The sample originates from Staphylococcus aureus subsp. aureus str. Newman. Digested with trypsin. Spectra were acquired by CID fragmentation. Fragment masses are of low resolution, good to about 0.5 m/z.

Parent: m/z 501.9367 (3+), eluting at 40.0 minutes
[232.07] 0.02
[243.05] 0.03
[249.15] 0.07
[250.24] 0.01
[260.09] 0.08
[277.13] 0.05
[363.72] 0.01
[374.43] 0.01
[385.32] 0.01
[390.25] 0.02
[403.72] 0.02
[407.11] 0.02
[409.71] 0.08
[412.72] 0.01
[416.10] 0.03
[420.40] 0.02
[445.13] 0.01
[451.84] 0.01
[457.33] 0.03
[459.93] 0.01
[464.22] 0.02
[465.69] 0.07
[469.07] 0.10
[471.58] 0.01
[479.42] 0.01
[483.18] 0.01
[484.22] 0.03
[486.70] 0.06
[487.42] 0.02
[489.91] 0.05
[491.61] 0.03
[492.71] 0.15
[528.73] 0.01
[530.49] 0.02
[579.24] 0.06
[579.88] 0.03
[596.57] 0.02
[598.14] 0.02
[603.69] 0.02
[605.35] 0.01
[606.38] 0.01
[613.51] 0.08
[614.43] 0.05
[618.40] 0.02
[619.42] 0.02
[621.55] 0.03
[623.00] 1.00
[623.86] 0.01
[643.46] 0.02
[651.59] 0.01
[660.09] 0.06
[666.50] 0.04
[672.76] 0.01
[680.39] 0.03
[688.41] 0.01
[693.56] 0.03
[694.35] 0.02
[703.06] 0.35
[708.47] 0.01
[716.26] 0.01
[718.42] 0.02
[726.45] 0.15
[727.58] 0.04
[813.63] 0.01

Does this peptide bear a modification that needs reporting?
Yep: carbamidomethylation on C2.

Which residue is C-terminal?
That is arginine (R).

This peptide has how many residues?
Its length is 13 residues.

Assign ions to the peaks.
530.49 = y4; 623.00 = y11++; 703.06 = y12++ +C(+57.02); 469.07 = y12+++; 260.09 = b2 +VC(+57.02); 409.71 = y11-H2O+++; 232.07 = a2

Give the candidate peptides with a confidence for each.
VC(+57.02)STNEGLLNIKR [0.99]

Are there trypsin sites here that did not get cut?
The sequence shows 1: after K12.

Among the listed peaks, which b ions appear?
b2.